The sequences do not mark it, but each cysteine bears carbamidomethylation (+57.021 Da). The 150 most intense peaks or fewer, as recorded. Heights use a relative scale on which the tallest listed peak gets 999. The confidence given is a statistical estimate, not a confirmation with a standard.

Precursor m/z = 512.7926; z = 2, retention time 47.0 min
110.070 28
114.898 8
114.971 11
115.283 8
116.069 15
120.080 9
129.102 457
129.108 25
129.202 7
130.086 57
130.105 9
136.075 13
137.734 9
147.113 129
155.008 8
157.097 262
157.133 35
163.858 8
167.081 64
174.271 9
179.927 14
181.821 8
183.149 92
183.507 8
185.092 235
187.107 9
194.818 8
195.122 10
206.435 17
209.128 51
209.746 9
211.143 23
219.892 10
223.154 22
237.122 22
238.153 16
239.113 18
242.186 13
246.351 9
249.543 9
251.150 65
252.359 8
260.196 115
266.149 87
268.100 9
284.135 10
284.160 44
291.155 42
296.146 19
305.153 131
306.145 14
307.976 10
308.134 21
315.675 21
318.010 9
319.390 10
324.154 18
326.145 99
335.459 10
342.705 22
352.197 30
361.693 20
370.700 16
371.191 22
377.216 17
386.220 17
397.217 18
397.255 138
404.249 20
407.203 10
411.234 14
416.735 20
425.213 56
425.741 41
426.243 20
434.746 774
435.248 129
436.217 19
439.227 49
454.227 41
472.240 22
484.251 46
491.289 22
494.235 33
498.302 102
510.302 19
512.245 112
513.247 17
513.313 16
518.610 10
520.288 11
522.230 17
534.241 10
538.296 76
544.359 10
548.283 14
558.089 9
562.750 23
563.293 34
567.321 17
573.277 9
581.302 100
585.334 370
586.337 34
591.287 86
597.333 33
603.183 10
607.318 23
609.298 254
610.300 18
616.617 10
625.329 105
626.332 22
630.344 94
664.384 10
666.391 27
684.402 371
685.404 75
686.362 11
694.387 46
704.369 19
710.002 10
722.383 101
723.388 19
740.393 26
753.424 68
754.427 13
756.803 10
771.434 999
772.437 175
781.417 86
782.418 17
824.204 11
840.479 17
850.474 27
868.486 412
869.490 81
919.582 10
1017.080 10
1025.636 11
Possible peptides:
#1 (+43.01)-IPSVSTHIK (0.99)
Calculated monoisotopic mass: 1023.5713 Da; Precursor mass error: -0.6 ppm; Cleavages seen: 8 of 8; Organism: Homo sapiens; Measured neutral mass: 1023.571 Da; Order not shown by the fragments: none
Marked peaks: 110.070 immonium H | 129.102 a1 | 130.086 y1-17 | 147.113 y1 | 157.097 b1 | 167.081 internal-PS-18 | 185.092 internal-PS | 187.107 internal-SV | 223.154 internal-HI-28 | 239.113 internal-TH | 242.186 y2-18 | 251.150 internal-HI | 260.196 y2 | 266.149 internal-PSV-18 | 284.160 internal-PSV | 308.134 internal-STH-18 | 326.145 internal-STH | 342.705 y6^2 | 352.197 internal-THI | 371.191 internal-PSVS | 377.216 y7-18^2 | 386.220 y7^2 | 397.255 y3 | 425.213 internal-VSTH | 425.741 y8-18^2 | 426.243 y8-18^2+i | 434.746 y8^2 | 435.248 y8^2+i | 439.227 internal-STHI | 472.240 internal-PSVST | 498.302 y4 | 567.321 y5-18 | 585.334 y5 | 586.337 y5+i | 609.298 internal-PSVSTH | 610.300 internal-PSVSTH+i | 666.391 y6-18 | 684.402 y6 | 685.404 y6+i | 753.424 y7-18 | 754.427 y7-18+i | 771.434 y7 | 772.437 y7+i | 850.474 y8-18 | 868.486 y8 | 869.490 y8+i

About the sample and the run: Sample from Homo sapiens. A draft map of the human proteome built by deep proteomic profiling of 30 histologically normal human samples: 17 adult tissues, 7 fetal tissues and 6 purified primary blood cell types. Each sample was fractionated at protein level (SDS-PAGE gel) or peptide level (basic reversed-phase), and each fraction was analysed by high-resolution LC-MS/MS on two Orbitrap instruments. Conditions of this sample: clinical group: histologically normal; time: adult; material: spinal cord; extract: basic reversed-phase peptide fractionation; method: basic reversed-phase fractionation, LTQ Orbitrap Elite; fraction: 09. Proteins were subjected to digestion with trypsin. Fragmentation technique: HCD.